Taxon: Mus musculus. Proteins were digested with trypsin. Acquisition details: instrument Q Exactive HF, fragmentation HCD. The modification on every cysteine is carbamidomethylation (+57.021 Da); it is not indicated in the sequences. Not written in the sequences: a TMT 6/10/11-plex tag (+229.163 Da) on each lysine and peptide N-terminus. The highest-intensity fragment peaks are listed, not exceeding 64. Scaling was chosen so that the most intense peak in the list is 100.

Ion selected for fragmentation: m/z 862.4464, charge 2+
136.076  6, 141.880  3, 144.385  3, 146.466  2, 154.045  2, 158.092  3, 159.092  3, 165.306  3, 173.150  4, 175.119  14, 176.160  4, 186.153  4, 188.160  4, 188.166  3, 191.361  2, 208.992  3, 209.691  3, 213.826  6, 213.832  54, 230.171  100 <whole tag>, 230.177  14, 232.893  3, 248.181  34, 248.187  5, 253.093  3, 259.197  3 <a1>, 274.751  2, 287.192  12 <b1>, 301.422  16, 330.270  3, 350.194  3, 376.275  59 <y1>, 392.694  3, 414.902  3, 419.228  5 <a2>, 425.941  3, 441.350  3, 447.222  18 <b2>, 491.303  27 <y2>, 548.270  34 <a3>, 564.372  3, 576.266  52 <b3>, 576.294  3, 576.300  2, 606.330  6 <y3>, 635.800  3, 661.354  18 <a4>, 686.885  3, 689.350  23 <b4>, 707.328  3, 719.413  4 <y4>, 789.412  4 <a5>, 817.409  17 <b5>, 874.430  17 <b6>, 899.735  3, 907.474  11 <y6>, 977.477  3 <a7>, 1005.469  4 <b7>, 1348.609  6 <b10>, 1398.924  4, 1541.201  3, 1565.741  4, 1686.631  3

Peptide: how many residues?
The peptide has 11 residues.

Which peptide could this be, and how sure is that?
GCEIQGMLDDK (0.99)

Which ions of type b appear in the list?
b1, b2, b3, b4, b5, b6, b7 and b10.

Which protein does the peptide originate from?
RNA helicase aquarius (Aqr, Q8CFQ3), residues 594 to 604.

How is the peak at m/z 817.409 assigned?
The peak at m/z 817.409 is the ion b5, which here means the first 5 residues (GCEIQ), charge 1+.